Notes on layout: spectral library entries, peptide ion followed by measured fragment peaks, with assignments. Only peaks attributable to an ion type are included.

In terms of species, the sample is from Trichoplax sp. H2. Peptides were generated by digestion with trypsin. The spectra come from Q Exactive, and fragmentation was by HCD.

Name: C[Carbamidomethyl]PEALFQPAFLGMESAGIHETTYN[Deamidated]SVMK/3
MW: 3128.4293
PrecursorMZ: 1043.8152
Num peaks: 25
227.102 17 internal PE
258.087 17 b2
276.134 31 internal FQ
278.152 31 y2
298.141 31 internal PEA
316.165 30 internal PAF
387.133 92 b3
411.223 16 internal PEAL
430.172 17 a4
458.169 100 b4
464.253 80 y4
543.257 30 a5
571.252 68 b5
579.278 38 y5
718.318 34 b6
846.376 43 b7
944.430 28 y8
1073.480 22 y9
1142.532 84 y21²⁺
1210.542 26 y10
1211.542 27 y10+i
1280.098 16 y23²⁺
1280.594 28 y23²⁺+i
1538.713 23 y14
1855.815 15 y17
Probability correct: 99%